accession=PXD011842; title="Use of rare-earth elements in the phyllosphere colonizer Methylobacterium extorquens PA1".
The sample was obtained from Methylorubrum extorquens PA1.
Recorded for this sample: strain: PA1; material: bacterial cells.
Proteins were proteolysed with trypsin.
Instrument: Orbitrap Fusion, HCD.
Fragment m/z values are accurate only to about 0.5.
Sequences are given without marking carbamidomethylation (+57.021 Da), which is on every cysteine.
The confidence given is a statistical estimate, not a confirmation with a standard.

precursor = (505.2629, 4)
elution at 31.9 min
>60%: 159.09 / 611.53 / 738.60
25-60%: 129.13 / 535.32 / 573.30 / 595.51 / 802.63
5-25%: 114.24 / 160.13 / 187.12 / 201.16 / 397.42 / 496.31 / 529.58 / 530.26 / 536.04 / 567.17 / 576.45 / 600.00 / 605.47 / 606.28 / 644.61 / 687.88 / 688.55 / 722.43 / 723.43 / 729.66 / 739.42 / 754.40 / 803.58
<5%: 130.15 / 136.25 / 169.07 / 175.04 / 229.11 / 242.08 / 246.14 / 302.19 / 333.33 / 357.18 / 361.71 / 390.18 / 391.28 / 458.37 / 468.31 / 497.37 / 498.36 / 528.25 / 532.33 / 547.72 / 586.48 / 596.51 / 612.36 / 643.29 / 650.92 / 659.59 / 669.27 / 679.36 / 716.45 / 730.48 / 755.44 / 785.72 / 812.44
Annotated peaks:
y1 175.04
y3 333.33
y4 496.31
y6 722.43
y10^2 595.51
y11^2 659.59
y12^2 687.88
y13^2 738.60
y14^2 802.63
y14^3 535.32
y15^3 573.30
y16^3 611.53
b2 187.12
b3 302.19
y13-H2O^2 729.66
b8-NH3 812.44
a2 159.09
b6 or y17^3 644.61
immonium Y 136.25
y6 13C 723.43
Call: SVDLKTGQPVRDPEYGTR
Posterior probability: 99%
Modified residues: none
Molecular formula: C86H140N26O30
Calculated monoisotopic mass: 2017.0229 Da
Mass error: -0.2 ppm
Bonds covered: 11 of 17
Order taken from the database: S1-V2, P9-D12, P13-E14, G16-T17